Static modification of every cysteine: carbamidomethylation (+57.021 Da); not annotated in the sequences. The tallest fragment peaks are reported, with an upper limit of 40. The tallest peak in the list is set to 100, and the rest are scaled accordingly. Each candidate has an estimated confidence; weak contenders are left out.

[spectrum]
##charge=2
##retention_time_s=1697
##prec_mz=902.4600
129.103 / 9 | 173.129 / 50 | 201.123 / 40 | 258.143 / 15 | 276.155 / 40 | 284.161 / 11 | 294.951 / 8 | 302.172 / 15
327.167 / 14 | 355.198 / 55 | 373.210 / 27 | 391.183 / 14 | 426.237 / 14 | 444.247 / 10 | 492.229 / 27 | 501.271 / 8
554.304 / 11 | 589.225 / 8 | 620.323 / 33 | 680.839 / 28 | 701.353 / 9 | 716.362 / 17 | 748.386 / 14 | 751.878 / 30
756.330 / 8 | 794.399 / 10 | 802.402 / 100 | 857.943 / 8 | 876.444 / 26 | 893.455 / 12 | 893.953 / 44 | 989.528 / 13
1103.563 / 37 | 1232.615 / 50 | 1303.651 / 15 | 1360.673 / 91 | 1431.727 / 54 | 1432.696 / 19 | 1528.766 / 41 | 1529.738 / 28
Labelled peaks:
m/z 276.16: y2 +EK
m/z 391.18: y3 +D
m/z 492.23: y4 +T
m/z 620.32: y5 +K
m/z 748.39: y6 +Q
m/z 876.44: y7 +Q
m/z 989.53: y8 +I
m/z 1103.56: y9 +N
m/z 1232.62: y10 +E
m/z 1303.65: y11 +A
m/z 1360.67: y12 +G
m/z 680.84: y12++
m/z 1431.73: y13 +A
m/z 716.36: y13++
m/z 751.88: y14++ +A
m/z 802.40: y15++ +T
m/z 201.12: b2 +TV
m/z 302.17: b3 +T
m/z 373.21: b4 +A
m/z 444.25: b5 +A
m/z 501.27: b6 +G
m/z 701.35: b8 +AE
m/z 1528.77: b15
m/z 129.10: y1-H2O
m/z 258.14: y2-H2O
m/z 284.16: b3-H2O
m/z 355.20: b4-H2O
m/z 426.24: b5-H2O
m/z 173.13: a2
m/z 893.46: parent-H2O++
m/z 893.95: parent-NH3++
Suggested sequence: TVTAAGAENIQQKTDEK (prob. 0.99)
PTMs: none | Calculated monoisotopic mass: 1802.9010 Da | Mass error: +2.5 ppm | From protein: Sister chromatid cohesion protein PDS5 homolog A (PDS5A, Q29RF7) | Taxon: Homo sapiens | Stretches of unproven order: T1-V2, E16-K17

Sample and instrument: The sample comes from Homo sapiens. Peptides were produced with trypsin as the protease. Peptide fragmentation: HCD.